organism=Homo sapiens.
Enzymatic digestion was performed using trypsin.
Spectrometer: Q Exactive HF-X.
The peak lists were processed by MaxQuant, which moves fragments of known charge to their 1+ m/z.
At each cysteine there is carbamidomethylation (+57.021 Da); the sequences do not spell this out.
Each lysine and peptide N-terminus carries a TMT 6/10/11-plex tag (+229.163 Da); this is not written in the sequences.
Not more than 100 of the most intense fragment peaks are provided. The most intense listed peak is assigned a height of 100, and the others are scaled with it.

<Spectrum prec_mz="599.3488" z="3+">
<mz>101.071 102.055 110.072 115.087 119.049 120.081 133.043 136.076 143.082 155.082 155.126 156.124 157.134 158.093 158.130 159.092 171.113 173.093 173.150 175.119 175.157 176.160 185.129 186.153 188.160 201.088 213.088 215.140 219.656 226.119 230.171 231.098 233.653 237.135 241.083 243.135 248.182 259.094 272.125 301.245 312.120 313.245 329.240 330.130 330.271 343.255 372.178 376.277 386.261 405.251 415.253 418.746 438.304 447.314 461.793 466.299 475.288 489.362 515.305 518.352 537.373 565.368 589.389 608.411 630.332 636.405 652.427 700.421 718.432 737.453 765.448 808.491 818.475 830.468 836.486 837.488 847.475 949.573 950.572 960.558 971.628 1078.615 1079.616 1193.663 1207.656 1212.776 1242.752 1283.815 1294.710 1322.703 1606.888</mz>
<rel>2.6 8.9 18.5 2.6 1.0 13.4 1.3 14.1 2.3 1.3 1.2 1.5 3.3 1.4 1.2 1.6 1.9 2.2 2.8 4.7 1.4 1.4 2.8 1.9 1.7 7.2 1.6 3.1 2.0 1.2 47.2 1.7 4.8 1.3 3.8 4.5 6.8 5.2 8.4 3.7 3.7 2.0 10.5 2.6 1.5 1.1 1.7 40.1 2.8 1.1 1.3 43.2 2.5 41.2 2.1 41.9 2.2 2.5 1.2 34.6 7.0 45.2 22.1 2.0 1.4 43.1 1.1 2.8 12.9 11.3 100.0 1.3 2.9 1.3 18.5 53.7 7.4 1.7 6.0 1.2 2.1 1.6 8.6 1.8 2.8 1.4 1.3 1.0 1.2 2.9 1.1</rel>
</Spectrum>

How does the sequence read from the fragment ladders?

Precursor m/z 599.3488 at 3+ works out to 1795.025 Da neutral mass.

The y-ion series, read from the C-terminus, with a start of 19.018 (water plus a proton):
y1 376.277: +357.259 = K(+229.16)
y2 447.314: +71.037 = A
y3 518.352: +71.038 = A
y4 589.389: +71.037 = A
y5 718.432: +129.043 = E
y6 847.475: +129.043 = E
y7 960.558: +113.083 = L/I
Whole peptide (MH+) minus the last y ion: 835.47 = a stretch that the mass alone does not identify

b series, reading in from the N-terminus, initial value a proton (1.007):
b1 329.240: +328.233 = V with the terminal +229.16
b2 466.299: +137.059 = H
b3 565.368: +99.069 = V
b4 636.405: +71.037 = A
b5 765.448: +129.043 = E
b6 836.486: +71.038 = A
b7 949.573: +113.087 = L/I
b8 1078.615: +129.042 = E
b9 1207.656: +129.041 = E

Sequence matched: VHVAEALEEAAAK (theoretical mass 1795.025 Da). These steps cannot tell L from I.

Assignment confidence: 0.99
Fragment matches: 376.277: y1+ | 447.314: y2+ | 518.352: y3+ | 589.389: y4+ | 718.432: y5+ | 847.475: y6+ | 960.558: y7+ | 329.240: b1+ | 466.299: b2+ | 233.653: b2++ | 565.368: b3+ | 636.405: b4+ | 765.448: b5+ | 836.486: b6+ | 418.746: b6++ | 949.573: b7+ | 475.288: b7++ | 1078.615: b8+ | 1207.656: b9+ | 700.421: y5-H2O+ | 818.475: b6-H2O+ | 301.245: a1+ | 438.304: a2+ | 537.373: a3+ | 608.411: a4+ | 737.453: a5+ | 808.491: a6+ | 115.087: int AA-CO | 143.082: int AA | 157.134: int AL-CO | 171.113: int VA | 173.093: int AE-CO | 185.129: int AL | 201.088: int AE | 215.140: int LE-CO | 231.098: int EE-CO | 237.135: int HV | 241.083: int EE-H2O | 243.135: int LE | 259.094: int EE | 272.125: int AEA | 312.120: int EEA-H2O | 330.130: int EEA | 372.178: int LEE | 102.055: imm(E) | 110.072: imm(H) | 230.171: intact tag